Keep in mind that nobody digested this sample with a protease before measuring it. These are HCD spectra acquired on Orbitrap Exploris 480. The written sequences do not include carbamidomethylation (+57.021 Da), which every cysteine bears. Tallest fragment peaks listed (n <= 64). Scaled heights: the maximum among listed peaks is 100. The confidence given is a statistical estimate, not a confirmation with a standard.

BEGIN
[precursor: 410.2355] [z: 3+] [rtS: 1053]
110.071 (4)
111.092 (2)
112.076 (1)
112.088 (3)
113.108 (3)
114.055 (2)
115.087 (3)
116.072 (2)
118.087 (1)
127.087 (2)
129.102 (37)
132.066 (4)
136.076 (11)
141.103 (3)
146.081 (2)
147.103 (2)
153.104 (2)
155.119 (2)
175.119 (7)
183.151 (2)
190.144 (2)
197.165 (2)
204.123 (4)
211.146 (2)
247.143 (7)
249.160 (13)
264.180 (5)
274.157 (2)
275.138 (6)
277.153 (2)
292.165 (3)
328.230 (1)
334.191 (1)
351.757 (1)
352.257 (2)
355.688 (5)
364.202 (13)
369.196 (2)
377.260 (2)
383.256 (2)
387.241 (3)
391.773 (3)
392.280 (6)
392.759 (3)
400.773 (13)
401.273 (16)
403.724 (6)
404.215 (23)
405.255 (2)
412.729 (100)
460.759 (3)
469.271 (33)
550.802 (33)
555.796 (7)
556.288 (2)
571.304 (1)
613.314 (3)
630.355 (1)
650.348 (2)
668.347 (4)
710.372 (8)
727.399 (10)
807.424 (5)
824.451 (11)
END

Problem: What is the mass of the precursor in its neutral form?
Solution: 1227.685 Da, which is the difference m/z − 1.00728 multiplied by 3.

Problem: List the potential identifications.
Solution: KYIPPGQRNR
Match confidence: 0.99
Next best: none

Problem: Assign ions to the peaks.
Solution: 112.088 Imm-R-NH3, 136.076 Imm-Y, 175.119 y1, 183.151 int IP-CO, 211.146 int IP, 249.160 int YI-CO, 274.157 b2-H2O, 275.138 b2-NH3, 277.153 int YI, 292.165 b2, 355.688 y6-NH3²⁺, 364.202 y6²⁺, 377.260 a3, 387.241 b3-H2O, 404.215 y7-NH3²⁺, 412.729 y7²⁺, 460.759 y8-NH3²⁺, 469.271 y8²⁺, 550.802 y9²⁺, 613.314 y5-NH3, 710.372 y6-NH3, 727.399 y6, 807.424 y7-NH3, 824.451 y7

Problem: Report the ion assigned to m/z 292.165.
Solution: Identity of m/z 292.165: b2 - the first 2 residues (KY), charge 1+.

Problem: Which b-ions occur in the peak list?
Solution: b2.

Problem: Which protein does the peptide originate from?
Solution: Ataxin-2 (ATXN2, Q99700), residues 492 to 501.